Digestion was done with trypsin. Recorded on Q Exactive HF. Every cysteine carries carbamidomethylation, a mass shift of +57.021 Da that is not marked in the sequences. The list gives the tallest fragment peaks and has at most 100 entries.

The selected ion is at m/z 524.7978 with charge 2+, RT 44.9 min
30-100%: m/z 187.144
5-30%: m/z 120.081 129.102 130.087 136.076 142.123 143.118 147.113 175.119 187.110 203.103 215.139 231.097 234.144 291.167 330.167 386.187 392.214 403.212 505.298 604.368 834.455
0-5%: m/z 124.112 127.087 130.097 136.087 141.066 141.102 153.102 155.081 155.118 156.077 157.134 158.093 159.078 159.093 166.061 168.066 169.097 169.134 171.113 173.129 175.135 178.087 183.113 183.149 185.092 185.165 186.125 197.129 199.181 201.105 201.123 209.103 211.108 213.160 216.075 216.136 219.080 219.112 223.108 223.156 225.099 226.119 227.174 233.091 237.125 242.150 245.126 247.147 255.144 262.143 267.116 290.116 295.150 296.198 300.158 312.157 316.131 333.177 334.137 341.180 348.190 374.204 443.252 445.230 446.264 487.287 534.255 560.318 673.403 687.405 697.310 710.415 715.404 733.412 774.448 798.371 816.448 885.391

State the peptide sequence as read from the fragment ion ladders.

Precursor at m/z 524.7978 and 2+, hence neutral mass 1047.581 Da.

From a start of water plus a proton (19.018), the y ions read from the C-terminal end:
y1 147.113: +128.095 = K
y2 234.144: +87.031 = S
y3 291.167: +57.023 = G
y4 392.214: +101.047 = T
y5 505.298: +113.084 = L/I
y6 604.368: +99.070 = V
y7 733.412: +129.044 = E
y8 834.455: +101.043 = T
From the final y ion to the full peptide (MH+): 214.13 = a mass that would fit L/I + T

Beginning at a proton (1.007), read the b ions from the N-terminus:
b2 215.139: +214.132 = a mass that would fit L/I + T
b4 445.230: +230.091 = a mass that would fit E + T, or M + V

Result: <214.132>TEVLTGSK, incomplete where a mass is shown. Any L could be I.

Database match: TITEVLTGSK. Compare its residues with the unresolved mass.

Gap 214.132 -> TI (214.132)
Peptide mass: 1047.581 Da (calculated).

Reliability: 99%
Matched peaks: a2 at 187.144; y4 at 392.214; y8 at 834.455; internal TE at 231.097; y1-18 at 129.102; b2 at 215.139; internal TEV at 330.167; y5 at 505.298; y3 at 291.167; y6 at 604.368; y1 at 147.113; y1-17 at 130.087; internal TE-28 at 203.103; y2 at 234.144; y7 at 733.412; internal VL-28 at 185.165; internal VL at 213.160; y2-18 at 216.136; internal ITEV at 443.252; y4-18 at 374.204; internal TG at 159.078; y5-18 at 487.287; b2-18 at 197.129; internal TG-18 at 141.066; y8-18 at 816.448; y7-18 at 715.404; internal TEV-18 at 312.157; b4 at 445.230